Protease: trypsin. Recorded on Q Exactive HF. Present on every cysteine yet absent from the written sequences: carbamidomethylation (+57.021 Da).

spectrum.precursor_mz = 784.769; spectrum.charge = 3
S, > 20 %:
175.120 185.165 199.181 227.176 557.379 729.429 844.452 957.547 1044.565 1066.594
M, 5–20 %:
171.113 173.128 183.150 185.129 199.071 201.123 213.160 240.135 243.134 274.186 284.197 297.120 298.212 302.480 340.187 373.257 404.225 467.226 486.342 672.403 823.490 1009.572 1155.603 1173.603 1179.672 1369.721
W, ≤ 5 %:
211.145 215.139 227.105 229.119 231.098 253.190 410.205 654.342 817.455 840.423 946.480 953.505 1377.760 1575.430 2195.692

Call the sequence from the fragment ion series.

For precursor m/z 784.769 and charge 3+: neutral mass 2351.285 Da.

From the C-terminus, the y series, with water plus one proton (19.018) as its origin:
y1 175.120: +156.102 = R
y2 274.186: +99.066 = V
y3 373.257: +99.071 = V
y4 486.342: +113.085 = L/I
y5 557.379: +71.037 = A
y6 672.403: +115.024 = D
y7 729.429: +57.026 = G
y8 844.452: +115.023 = D
y9 957.547: +113.095 = L/I
y10 1044.565: +87.018 = S
y11 1173.603: +129.038 = E
The last y ion falls 1178.69 short of MH+, which corresponds to a stretch of undetermined residues

b ions, from the N-terminus, starting at a proton (1.007):
b2 227.176: +226.169 = maybe L/I + L/I
b ion 823.490: +596.314 = a stretch of undetermined residues
b ion 1009.572: +186.082 = W
b ion 1066.594: +57.022 = G
b ion 1179.672: +113.078 = L/I

These singly charged ions give only part of the sequence: <gap 226.169><gap 596.314>WGLESLDGDALVVR. I and L are not distinguished.

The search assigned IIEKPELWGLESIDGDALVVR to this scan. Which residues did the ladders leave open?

226.169 = II (calculated 226.168)
596.314 = EKPEL (calculated 596.317)
The whole peptide comes to 2351.274 Da, against 2351.285 measured.

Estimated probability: 99%
Ions assigned: {"844.452": "y8", "199.181": "a2", "729.429": "y7", "557.379": "y5", "1044.565": "y10", "175.120": "y1", "227.176": "b2", "1066.594": "b9", "957.547": "y9", "185.165": "int LV-CO", "173.128": "int SI-CO", "213.160": "int LV", "185.129": "int AL", "171.113": "int GL", "1173.603": "y11", "274.186": "y2", "373.257": "y3", "823.490": "b7", "284.197": "int ALV", "1009.572": "b8", "486.342": "y4", "340.187": "int PEL", "243.134": "int IE", "1179.672": "b10", "672.403": "y6", "1155.603": "y11-H2O", "201.123": "int SI", "215.139": "int IE-CO", "1377.760": "b12-H2O", "229.119": "int ID", "227.105": "int PE"}